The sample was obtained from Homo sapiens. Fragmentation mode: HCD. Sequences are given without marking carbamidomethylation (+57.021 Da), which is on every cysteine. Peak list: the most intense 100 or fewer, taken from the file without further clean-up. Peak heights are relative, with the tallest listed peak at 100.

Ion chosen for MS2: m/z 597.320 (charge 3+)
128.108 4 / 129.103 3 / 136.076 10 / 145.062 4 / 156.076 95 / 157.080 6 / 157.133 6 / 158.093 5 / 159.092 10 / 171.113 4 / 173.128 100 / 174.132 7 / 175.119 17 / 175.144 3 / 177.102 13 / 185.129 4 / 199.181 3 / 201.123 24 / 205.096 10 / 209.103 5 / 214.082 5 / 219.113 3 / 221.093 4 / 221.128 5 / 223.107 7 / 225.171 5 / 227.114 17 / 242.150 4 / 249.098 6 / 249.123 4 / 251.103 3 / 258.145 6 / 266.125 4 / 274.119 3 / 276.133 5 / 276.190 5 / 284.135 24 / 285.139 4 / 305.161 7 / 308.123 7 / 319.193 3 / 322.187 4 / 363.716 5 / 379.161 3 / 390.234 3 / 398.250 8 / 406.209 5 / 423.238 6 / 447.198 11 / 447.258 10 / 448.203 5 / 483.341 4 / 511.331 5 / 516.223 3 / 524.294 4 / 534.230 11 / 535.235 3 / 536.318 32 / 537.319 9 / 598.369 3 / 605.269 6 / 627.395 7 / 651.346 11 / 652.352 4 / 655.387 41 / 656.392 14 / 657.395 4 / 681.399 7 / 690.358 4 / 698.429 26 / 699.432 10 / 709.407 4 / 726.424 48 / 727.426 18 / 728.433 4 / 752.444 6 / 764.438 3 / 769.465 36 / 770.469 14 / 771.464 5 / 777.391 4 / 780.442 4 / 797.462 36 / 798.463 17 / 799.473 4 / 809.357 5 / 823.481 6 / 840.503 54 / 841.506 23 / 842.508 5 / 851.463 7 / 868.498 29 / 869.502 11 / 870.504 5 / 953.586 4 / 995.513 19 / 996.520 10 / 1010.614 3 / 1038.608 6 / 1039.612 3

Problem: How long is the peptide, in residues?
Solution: 19 residues long.

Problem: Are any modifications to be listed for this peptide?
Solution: The answer is no.

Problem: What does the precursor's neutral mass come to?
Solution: 1788.938 Da, found by subtracting 1.00728 from the m/z and multiplying the difference by 3.

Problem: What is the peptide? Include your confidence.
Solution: RLGALSGAAALGFASYGAH - strong, 90%

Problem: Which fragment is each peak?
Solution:
156.08	y1
840.50	a10
726.42	b8
655.39	b7
769.47	a9
797.46	b9
868.50	b10
698.43	a8
284.14	y3
841.51	a10 isotope
727.43	b8 isotope
227.11	y2
798.46	b9 isotope
656.39	b7 isotope
770.47	a9 isotope
869.50	b10 isotope
534.23	y5
447.20	y4
136.08	Imm-Y
699.43	a8 isotope
398.25	b4
627.40	a7
308.12	SYG internal
157.08	y1 isotope
1038.61	b12
258.15	LSG internal
605.27	y6
209.10	y2-H2O
276.13	GFA internal
363.72	b8 2+
842.51	a10 2nd isotope
511.33	b5
870.50	b10 2nd isotope
448.20	y4 isotope
809.36	y8
266.13	y3-H2O
799.47	b9 2nd isotope
657.40	b7 2nd isotope
242.15	LGA internal
483.34	a5
728.43	b8 2nd isotope
780.44	b9-NH3
285.14	y3 isotope
1039.61	b12 isotope
319.19	b7-H2O 2+
1010.61	a12
390.23	b9-H2O 2+
516.22	y5-H2O
379.16	ASYG internal
535.24	y5 isotope

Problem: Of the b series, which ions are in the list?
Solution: b4, b5, b7, b8, b9, b10 and b12.

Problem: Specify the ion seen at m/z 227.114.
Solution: m/z 227.114 represents y2, namely the last 2 residues (AH), charge 1+.

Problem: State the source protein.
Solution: Transmembrane protein 256 (TMEM256, Q8N2U0), residues 10 to 28.